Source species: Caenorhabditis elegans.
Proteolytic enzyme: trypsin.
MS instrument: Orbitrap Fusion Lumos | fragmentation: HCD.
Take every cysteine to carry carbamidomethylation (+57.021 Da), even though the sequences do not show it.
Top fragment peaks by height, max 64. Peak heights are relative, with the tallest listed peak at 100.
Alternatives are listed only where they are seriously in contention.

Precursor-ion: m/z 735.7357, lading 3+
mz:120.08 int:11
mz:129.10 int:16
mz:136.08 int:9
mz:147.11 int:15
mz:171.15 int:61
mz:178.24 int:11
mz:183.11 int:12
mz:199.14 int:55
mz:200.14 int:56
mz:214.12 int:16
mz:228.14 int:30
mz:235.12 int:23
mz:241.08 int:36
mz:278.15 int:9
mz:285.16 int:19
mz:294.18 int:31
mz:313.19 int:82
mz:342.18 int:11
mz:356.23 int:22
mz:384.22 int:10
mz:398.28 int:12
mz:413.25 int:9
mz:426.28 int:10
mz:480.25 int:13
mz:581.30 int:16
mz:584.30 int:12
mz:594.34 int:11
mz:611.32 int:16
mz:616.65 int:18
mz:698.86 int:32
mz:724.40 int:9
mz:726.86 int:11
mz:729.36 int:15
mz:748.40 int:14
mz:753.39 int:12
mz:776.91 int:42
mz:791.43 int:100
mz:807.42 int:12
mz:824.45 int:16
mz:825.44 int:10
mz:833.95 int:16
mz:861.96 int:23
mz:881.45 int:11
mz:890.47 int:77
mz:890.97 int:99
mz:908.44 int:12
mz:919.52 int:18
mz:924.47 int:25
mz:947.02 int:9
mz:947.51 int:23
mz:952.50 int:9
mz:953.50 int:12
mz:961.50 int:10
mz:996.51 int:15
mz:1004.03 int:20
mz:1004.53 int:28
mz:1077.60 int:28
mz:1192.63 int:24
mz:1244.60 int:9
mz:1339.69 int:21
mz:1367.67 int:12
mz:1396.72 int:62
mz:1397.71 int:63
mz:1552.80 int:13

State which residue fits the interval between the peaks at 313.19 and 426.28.
That is a gap of 113.09, so it matches leucine or isoleucine (L/I) (residue mass 113.08).

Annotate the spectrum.
147.11 = y1 +K | 294.18 = y2 +F | 480.25 = y4 +GE | 581.30 = y5 +T | 791.43 = y7 +PL | 919.52 = y8 +K | 1077.60 = y10 +SA | 1192.63 = y11 +D | 1339.69 = y12 +F | 1396.72 = y13 +G | 698.86 = y13++ | 748.40 = y14++ +V | 1552.80 = y15 +G | 776.91 = y15++ | 861.96 = y17++ +GL | 890.47 = y18++ +G | 947.02 = y19++ +I | 1004.03 = y20++ +N | 199.14 = b2 +VV | 313.19 = b3 +N | 426.28 = b4 +I | 129.10 = y1-H2O | 824.45 = y16-H2O++ | 947.51 = b20-H2O++ | 171.15 = a2 | 398.28 = a4 | 200.14 = internal-AK | 214.12 = internal-VN | 228.14 = internal-NI | 285.16 = internal-NIG | 342.18 = internal-NIGG | 384.22 = internal-VNIG | 120.08 = immonium F | 890.97 = y18++ isotope | 1004.53 = y20++ isotope | 1397.71 = y13 isotope

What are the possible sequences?
VVNIGGLGVGFDSAKPLTGEFK (99%)

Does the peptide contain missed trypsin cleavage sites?
Missed sites: 0.